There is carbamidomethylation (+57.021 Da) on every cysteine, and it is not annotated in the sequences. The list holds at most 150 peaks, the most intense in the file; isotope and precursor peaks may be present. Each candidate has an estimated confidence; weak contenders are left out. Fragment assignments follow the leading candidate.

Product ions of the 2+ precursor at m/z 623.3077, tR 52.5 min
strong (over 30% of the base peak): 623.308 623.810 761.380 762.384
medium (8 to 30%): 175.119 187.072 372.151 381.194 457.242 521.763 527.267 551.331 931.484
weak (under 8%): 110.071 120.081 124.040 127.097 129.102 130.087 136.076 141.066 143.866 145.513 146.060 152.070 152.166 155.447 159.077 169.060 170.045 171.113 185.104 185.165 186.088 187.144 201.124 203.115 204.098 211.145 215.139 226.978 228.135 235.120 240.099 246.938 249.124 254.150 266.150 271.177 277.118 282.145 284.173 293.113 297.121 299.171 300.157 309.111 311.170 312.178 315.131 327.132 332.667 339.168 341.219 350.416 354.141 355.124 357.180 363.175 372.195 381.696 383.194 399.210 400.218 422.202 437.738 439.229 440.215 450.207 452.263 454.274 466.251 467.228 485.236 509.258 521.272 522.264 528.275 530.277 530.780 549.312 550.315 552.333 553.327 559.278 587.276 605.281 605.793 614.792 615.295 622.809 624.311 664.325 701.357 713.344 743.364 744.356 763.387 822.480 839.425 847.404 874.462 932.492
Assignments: 175.119 -> y(1)+ +R | 312.178 -> y(2)+ +H | 399.210 -> y(3)+ +S | 527.267 -> y(4)+ +Q | 664.325 -> y(5)+ +H | 332.667 -> y(5)++ | 761.380 -> y(6)+ +P | 381.194 -> y(6)++ | 874.462 -> y(7)+ +L | 437.738 -> y(7)++ | 931.484 -> y(8)+ +G | 466.251 -> y(8)++ | 530.277 -> y(9)++ +Q | 187.072 -> b(2)+ +GE | 315.131 -> b(3)+ +Q | 372.151 -> b(4)+ +G | 485.236 -> b(5)+ +L | 847.404 -> b(8)+ +PHQ | 509.258 -> y(4)-H2O+ | 743.364 -> y(6)-H2O+ | 744.356 -> y(6)-NH3+ | 457.242 -> y(8)-H2O++ | 521.272 -> y(9)-H2O++ | 521.763 -> y(9)-NH3++ | 169.060 -> b(2)-H2O+ | 297.121 -> b(3)-H2O+ | 354.141 -> b(4)-H2O+ | 355.124 -> b(4)-NH3+ | 467.228 -> b(5)-H2O+ | 159.077 -> a(2)+ | 614.792 -> prec-NH3++ | 623.308 -> prec++ | 171.113 -> int. GL | 186.088 -> int. QG | 211.145 -> int. LP | 235.120 -> int. PH | 299.171 -> int. QGL | 363.175 -> int. PHQ | 450.207 -> int. PHQS | 110.071 -> immonium H | 381.696 -> y(6)++ 13C | 522.264 -> y(9)-NH3++ 13C | 528.275 -> y(4)+ 13C | 530.780 -> y(9)++ 13C | 615.295 -> prec-NH3++ 13C | 623.810 -> prec++ 13C | 624.311 -> prec++ 13C2 | 762.384 -> y(6)+ 13C | 763.387 -> y(6)+ 13C2 | 932.492 -> y(8)+ 13C
Top hit: GEQGLPHQSHR
Estimated confidence: high, 99%
Alternatives: none
Modified residues: none; Molecular formula: C51H80N20O17; Mass error: -0.1 ppm; Bond coverage: 9 of 10; Organism: Homo sapiens; Precursor neutral mass: 1244.601 Da; Order not shown by the fragments: G1-E2

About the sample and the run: The origin of the sample is Homo sapiens. Peptides were fragmented with HCD.